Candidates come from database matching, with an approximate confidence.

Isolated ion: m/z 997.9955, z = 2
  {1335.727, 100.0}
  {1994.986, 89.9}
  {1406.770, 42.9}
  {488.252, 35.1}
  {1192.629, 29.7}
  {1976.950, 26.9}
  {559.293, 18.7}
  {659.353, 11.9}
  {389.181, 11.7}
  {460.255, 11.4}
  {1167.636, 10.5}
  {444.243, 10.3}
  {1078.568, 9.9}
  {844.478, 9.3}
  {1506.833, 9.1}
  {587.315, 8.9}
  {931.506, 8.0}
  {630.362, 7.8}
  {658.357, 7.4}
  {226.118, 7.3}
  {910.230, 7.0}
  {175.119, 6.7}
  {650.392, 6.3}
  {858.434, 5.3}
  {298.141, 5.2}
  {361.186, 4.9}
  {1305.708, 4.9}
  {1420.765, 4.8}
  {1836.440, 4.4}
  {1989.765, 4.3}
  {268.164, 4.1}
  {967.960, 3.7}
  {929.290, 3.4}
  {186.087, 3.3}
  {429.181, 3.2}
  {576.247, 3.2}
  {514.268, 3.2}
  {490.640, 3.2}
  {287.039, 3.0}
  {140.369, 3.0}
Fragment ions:
- y1 +R, 175.119
- y5, 650.392
- y7 +GH, 844.478
- y8 +S, 931.506
- y9 +F, 1078.568
- y10 +N, 1192.629
- y11 +I, 1305.708
- b2 +AN, 186.087
- b5 +FNE, 576.247
- b4-H2O, 429.181
- precursor, 1994.986
Best candidate: ANFNENINFSGHFSLKR (99%)
Calculated mass: 1993.9759 Da
Precursor mass error: +0.3 ppm
Cleavages seen: 9 of 16
Source protein: PKD domain containing protein (Fjoh_1123, A5FKW5)
Location: 1081-1097
Protein's organism: Flavobacterium johnsoniae
Residues whose order the peaks leave open: A1-N2, F3-E5, G11-H12, F13-K16

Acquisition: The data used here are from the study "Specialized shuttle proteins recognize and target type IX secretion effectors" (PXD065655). Sampled organism(s): Flavobacterium johnsoniae. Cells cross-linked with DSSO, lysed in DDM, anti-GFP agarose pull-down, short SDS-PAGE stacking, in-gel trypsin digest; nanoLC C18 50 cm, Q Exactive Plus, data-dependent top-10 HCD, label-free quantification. Sample details: strain: CJ1827 (streptomycin-resistant derivative of ATCC 17061); material: cell lysate; medium: Casitone Yeast Extract (CYE); extract: anti-GFP co-immunoprecipitation after DSSO cross-linking. Digestion of the proteins employed trypsin. MS instrument: Q Exactive Plus. Charge deconvolution was applied to those fragments whose charge was readable.